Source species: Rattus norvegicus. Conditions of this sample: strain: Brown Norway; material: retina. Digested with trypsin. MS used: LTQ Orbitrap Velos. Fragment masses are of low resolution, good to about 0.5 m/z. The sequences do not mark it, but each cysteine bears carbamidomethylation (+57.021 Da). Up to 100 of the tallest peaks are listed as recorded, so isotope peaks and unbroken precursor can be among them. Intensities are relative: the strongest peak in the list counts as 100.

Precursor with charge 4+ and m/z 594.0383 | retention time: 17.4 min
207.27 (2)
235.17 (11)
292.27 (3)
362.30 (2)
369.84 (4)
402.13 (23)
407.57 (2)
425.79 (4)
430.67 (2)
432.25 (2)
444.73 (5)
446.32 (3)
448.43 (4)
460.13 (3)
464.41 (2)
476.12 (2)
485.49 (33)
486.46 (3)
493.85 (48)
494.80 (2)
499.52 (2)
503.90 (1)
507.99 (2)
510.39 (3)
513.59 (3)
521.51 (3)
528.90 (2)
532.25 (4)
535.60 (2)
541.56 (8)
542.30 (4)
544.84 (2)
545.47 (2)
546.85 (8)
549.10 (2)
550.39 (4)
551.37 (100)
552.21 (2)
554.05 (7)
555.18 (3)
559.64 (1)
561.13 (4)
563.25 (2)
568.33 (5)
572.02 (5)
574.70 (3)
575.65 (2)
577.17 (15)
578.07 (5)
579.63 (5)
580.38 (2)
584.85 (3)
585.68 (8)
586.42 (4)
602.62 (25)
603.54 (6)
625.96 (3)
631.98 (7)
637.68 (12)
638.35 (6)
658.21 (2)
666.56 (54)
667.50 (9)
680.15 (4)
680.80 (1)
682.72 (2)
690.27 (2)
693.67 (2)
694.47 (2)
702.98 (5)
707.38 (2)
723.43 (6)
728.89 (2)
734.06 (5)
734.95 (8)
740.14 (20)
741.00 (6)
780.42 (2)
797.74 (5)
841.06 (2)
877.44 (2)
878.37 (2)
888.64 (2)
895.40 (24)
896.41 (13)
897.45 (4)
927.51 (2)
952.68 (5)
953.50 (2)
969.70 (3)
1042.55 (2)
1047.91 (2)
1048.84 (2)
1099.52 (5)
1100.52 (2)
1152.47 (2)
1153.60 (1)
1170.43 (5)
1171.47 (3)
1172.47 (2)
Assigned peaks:
- y8+, 969.70
- y8++, 485.49
- y10++ +PH, 602.62
- y10+++, 402.13
- y12++ +GA, 666.56
- y13++ +F, 740.14
- y13+++, 493.85
- y15++ +SD, 841.06
- b8+, 895.40
- b9+ +F, 1042.55
- b10+ +G, 1099.52
- b10++, 550.39
- b11+ +A, 1170.43
- b13++ +PH, 702.98
- b10-H2O++ or b10-NH3++, 541.56
- y17+++ or y11++, 637.68
- b8+ M+1, 896.41
- b10+ M+1, 1100.52
- b11+ M+1, 1171.47
Proposed peptide: GDYKDNSDFGAPHPQVQSVRR
Assignment confidence: 0.99
Formula: C101H153N33O34
Calculated monoisotopic mass: 2372.1258 Da
Backbone bonds with an ion: 6 of 20
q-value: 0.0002
From protein: Beta-crystallin B2 (Crybb2, P62697)
Residues: 169-189
Neutral mass: 2372.124 Da
Order not shown by the fragments: G1-N6, S7-D8, P12-H13, P14-R21